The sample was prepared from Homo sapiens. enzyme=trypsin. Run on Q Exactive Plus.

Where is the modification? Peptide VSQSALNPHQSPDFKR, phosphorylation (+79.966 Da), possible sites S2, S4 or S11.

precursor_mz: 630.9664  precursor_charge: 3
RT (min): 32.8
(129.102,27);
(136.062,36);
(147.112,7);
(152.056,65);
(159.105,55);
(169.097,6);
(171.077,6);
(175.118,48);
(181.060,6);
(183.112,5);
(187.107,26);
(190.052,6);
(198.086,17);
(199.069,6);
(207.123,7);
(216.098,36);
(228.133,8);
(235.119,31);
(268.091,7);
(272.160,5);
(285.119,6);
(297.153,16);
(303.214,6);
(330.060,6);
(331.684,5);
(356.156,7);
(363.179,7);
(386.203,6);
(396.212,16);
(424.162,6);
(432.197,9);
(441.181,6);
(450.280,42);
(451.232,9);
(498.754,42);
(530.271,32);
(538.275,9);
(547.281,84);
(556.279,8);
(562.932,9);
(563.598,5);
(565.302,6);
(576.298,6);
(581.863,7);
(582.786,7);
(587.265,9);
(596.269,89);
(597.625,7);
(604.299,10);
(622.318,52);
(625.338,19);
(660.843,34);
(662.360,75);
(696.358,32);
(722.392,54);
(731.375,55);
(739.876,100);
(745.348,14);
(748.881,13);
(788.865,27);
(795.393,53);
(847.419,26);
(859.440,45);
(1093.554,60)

The modification is on S11: VSQSALNPHQS(ph)PDFKR. S11 accounts for y9 2+ at 596.269 and y12 2+ at 745.348, which S4 cannot do. A fit to b2 at 187.107, y9 2+ at 596.269 and y13 2+ at 788.865 is obtained with S11 and not with S2.

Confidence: 99%
What each peak is: 175.118 is y1, 303.214 is y2, 450.280 is y3, 565.302 is y4, 662.360 is y5, 331.684 is y5 2+, 596.269 is y9 2+, 745.348 is y12 2+, 788.865 is y13 2+, 187.107 is b2, 731.375 is y6-H3PO4, 859.440 is y7-H3PO4, 498.754 is y8-H3PO4 2+, 1093.554 is y9-H3PO4, 547.281 is y9-H3PO4 2+, 587.265 is y9-H2O 2+, 604.299 is y10-H3PO4 2+, 660.843 is y11-H3PO4 2+, 696.358 is y12-H3PO4 2+, 739.876 is y13-H3PO4 2+, 847.419 is y15-H3PO4 2+, 169.097 is b2-H2O, 297.153 is b3-H2O, 198.086 is int. SQ-H2O, 207.123 is int. PH-CO, 216.098 is int. SQ, 228.133 is int. LN, 235.119 is int. PH, 272.160 is int. SAL, 363.179 is int. PHQ, 386.203 is int. SALN